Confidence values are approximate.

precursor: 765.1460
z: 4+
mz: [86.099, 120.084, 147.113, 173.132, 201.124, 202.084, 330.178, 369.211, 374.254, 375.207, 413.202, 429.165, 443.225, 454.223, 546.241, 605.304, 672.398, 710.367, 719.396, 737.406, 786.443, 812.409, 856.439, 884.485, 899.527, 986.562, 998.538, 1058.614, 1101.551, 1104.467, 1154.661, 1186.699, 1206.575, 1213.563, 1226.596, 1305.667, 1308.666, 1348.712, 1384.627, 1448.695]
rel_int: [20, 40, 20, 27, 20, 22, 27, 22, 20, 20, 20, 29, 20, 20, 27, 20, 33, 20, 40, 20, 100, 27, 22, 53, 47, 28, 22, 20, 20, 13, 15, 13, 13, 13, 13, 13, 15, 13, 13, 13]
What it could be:
1) TVPPAVTGITFLSGGQSEEEASINLNAINK	uncertain, 60%
Neutral mass: 3056.555 Da
Explained peaks: 786.443 [y7], 899.527 [y8], 672.398 [y6], 986.562 [y9], 369.211 [internal-PAVT], 201.124 [b2], 147.113 [y1]

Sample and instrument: The specimen is from Homo sapiens. Tryptic peptides from 4 µg cell lysate, injected onto 2 m monolithic silica C18 capillary column (100 µm i.d.), 8 h gradient at 500 nL/min, TripleTOF 5600. The sample: material: induced pluripotent stem cells; strain: 32R1-P32. Digestion enzyme: trypsin. The spectra were recorded on TripleTOF 5600.